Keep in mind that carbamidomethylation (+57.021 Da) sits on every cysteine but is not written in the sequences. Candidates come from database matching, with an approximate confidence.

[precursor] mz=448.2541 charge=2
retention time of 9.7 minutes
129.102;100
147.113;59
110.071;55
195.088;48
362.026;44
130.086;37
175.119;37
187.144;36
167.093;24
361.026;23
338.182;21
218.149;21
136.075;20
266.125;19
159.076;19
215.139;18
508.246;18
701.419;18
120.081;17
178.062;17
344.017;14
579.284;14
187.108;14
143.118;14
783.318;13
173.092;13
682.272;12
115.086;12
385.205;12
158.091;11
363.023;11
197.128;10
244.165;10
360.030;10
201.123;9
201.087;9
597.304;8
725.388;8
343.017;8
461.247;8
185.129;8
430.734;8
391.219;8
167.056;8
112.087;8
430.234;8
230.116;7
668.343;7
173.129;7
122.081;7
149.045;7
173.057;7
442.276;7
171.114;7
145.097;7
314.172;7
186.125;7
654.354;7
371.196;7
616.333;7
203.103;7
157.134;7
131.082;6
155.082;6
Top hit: GHALEAVAK - 99%
Formula: C39H66N12O12
Calculated mass: 894.4923 Da
Intensity explained: 42%
Bond coverage: 6 of 8
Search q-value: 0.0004
Neutral mass: 894.494 Da
Residues the ladder does not order: G1-H2, L4-E5
Ion assignments: y1 147.113 | y2 218.149 | y7 701.419 | b2 195.088 | b3 266.125 | b5 508.246 | b6 579.284 | y1-H2O 129.102 | y1-NH3 130.086 | y2-NH3 201.123 | a2 167.093 | ALE internal 314.172 | ALEA internal 385.205 | H immonium 110.071

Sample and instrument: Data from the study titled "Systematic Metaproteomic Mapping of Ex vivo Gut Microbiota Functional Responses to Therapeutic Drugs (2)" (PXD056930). The sample: organism: human gut metagenome; material: feces (ex vivo cultured gut microbiota). Proteolysis: trypsin. Instrument: Orbitrap Exploris 480 (fragmentation by HCD).